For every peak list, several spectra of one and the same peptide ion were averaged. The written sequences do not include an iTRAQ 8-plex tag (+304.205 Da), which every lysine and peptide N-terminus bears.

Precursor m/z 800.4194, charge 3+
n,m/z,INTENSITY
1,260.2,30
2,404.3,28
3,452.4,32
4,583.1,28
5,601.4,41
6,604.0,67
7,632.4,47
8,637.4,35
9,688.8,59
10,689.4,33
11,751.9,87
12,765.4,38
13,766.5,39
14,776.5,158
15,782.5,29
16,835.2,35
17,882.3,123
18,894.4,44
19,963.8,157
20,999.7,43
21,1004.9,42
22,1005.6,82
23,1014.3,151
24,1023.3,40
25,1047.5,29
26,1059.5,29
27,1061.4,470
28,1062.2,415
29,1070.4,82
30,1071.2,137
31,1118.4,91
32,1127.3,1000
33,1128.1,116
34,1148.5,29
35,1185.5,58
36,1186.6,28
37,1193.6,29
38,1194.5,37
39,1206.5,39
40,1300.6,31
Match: VSGEVPWFGIEQEYTLLQ (0.90)
Mods: only the fixed ones
Monoisotopic mass: 2398.2363 Da
Matched intensity: 64%
Protein: Glutamine synthetase, chloroplastic/mitochondrial (GLN2, Q43127)
Protein positions: 177-194
Order not shown by the fragments: S2-V5, P6-W7
Labelled peaks:
1127.3 b17++
1061.4 b16-H2O++
776.5 b5
963.8 b14++
1014.3 b15++
882.3 b13++
1070.4 b16++
688.8 b10++
632.4 b9++
894.4 y7
1004.9 b15-H2O++
1023.3 y8
766.5 y6
1206.5 b8
637.4 y5
260.2 y2
1193.6 y10
1059.5 b7
404.3 b1

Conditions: The material is from Arabidopsis thaliana. Ions fragmented via CID. Expect fragment mass errors of up to 0.5 m/z.